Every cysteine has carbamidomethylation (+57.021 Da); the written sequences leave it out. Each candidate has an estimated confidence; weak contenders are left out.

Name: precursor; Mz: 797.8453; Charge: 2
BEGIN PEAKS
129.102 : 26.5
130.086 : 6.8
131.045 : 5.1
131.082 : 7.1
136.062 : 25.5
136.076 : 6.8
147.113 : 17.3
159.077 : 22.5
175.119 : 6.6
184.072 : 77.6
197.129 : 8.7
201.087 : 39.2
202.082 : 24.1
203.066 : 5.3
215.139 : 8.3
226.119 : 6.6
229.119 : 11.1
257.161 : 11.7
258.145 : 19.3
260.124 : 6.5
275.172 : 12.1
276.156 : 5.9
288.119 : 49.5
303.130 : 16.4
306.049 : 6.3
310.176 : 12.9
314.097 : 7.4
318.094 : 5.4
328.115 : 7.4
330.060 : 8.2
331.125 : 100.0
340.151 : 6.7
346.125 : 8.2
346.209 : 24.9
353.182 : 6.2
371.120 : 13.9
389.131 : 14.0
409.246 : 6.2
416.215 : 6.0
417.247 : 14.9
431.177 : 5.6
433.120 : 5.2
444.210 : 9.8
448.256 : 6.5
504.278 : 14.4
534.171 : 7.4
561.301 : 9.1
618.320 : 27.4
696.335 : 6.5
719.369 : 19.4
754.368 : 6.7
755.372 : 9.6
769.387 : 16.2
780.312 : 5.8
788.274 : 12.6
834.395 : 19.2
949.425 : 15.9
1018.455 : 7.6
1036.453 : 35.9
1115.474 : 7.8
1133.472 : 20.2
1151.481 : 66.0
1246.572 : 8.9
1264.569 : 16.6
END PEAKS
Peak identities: y1 (147.113), y2 (275.172), y3 (346.209), y4 (417.247), y5 (504.278), y6 (561.301), y7 (618.320), y8 (719.369), y9 (834.395), y10 (949.425), y11 (1036.453), y12 (1151.481), y13 (1264.569), b1 (131.045), b2 (202.082), b3 (331.125), b4 (444.210), y1-18 (129.102), y1-17 (130.086), y2-18 (257.161), y2-17 (258.145), y12-18 (1133.472), b2-18 (184.072), a3 (303.130), a4 (416.215), internal TG-28 (131.082), internal TG (159.077), internal AE (201.087), internal DS (203.066), internal ID (229.119), internal DSD (318.094), internal DDTG (389.131), internal IDSD (431.177), internal DSDD (433.120)
Proposed peptide: [+43.0058]-SAEIDSDDTGGSAAQK
Reliability: firm, 99%
Molecular formula: C61H99N19O31; Error: +0.4 ppm; Matched intensity: 71%; Source protein: Kinesin-1 heavy chain (KIF5B, P33176); Species: Homo sapiens; Observed mass: 1593.676 Da

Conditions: Sampled organism(s): Homo sapiens. Experimental condition: clinical group: histologically normal; time: adult; material: monocytes; extract: basic reversed-phase peptide fractionation; method: basic reversed-phase fractionation, LTQ Orbitrap Elite; fraction: 16. Enzymatic digestion was performed using trypsin. Ions fragmented via HCD.